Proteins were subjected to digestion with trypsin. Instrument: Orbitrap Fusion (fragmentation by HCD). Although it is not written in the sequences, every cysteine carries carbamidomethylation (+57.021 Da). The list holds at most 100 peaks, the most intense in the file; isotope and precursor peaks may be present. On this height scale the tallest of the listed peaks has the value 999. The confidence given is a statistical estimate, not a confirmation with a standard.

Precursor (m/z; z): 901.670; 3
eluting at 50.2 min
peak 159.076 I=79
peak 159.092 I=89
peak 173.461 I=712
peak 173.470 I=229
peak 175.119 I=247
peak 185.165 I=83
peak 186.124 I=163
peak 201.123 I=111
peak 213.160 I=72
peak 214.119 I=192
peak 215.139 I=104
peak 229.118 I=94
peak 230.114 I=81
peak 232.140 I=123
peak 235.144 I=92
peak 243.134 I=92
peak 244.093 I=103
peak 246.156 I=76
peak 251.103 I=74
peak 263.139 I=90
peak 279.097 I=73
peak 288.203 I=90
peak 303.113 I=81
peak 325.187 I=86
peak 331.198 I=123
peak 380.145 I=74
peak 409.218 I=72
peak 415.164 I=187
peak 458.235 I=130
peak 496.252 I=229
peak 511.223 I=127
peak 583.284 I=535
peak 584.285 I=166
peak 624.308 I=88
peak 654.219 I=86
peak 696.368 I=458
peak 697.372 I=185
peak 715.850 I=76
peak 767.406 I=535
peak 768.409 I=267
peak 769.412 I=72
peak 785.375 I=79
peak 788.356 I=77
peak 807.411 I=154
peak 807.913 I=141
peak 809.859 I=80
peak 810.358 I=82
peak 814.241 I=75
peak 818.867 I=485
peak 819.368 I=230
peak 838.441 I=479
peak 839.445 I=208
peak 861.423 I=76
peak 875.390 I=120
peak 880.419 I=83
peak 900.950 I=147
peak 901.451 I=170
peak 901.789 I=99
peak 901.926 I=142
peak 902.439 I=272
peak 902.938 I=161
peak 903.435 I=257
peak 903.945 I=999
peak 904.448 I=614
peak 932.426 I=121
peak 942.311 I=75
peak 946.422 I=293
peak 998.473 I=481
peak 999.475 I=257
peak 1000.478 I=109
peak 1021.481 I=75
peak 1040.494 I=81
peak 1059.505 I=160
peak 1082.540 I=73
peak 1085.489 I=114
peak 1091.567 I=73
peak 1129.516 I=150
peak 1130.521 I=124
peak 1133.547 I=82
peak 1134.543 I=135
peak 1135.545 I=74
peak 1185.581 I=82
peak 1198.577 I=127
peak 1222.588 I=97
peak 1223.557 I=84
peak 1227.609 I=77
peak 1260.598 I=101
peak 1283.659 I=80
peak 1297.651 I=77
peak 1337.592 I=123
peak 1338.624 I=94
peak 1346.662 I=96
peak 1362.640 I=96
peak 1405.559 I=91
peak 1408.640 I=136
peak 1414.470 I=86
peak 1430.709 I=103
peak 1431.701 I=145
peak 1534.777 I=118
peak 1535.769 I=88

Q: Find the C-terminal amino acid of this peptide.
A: R, that is, arginine.

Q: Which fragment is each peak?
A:
m/z 175.119: y1 +R
m/z 246.156: y2 +A
m/z 409.218: y3 +Y
m/z 496.252: y4 +S
m/z 583.284: y5 +S
m/z 696.368: y6 +L
m/z 767.406: y7 +A
m/z 838.441: y8 +A
m/z 998.473: y9 +C
m/z 1129.516: y10 +M
m/z 279.097: b2 +YD
m/z 380.145: b3 +T
m/z 654.219: b5 +CN
m/z 942.311: b7 +CQ
m/z 1414.470: b11
m/z 251.103: a2
m/z 303.113: internal CAA
m/z 584.285: y5 iso1
m/z 697.372: y6 iso1
m/z 768.409: y7 iso1
m/z 769.412: y7 iso2
m/z 839.445: y8 iso1
m/z 999.475: y9 iso1
m/z 1000.478: y9 iso2
m/z 1130.521: y10 iso1

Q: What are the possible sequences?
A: YDTCNCQNNEDCMCAALSSYAR (99%)

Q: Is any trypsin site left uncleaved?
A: There are none.